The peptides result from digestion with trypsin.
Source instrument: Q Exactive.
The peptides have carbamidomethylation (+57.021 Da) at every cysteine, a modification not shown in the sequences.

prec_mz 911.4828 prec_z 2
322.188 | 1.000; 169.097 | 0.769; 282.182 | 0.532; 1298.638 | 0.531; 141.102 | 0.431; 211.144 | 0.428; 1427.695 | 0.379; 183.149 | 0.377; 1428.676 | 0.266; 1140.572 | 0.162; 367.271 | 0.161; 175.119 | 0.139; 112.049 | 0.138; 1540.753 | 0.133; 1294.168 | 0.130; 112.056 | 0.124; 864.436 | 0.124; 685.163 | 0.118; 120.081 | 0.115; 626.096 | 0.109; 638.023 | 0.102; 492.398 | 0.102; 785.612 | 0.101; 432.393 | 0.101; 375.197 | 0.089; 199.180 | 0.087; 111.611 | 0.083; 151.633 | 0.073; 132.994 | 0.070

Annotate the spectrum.
* 322.19 = y2
* 169.10 = b2
* 282.18 = b3
* 141.10 = a2
* 211.14 = int. PL
* 1427.70 = y11
* 183.15 = int. PL-CO
* 1140.57 = y8
* 175.12 = y1
* 864.44 = y6
* 120.08 = immonium F

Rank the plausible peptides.
- APLIEGTYLQWLDFR [confident, 99%]

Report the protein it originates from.
cysteine-S-conjugate beta-lyase (HMPREF9195_01017, A0AA87TF61, Treponema medium), residues 319 to 333 (other genes whose proteins hold it: 1).

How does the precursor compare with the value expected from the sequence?
Compared with the calculated m/z (911.4803), the error amounts to +2.7 ppm.

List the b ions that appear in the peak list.
b2 and b3.

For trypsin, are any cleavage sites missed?
None present.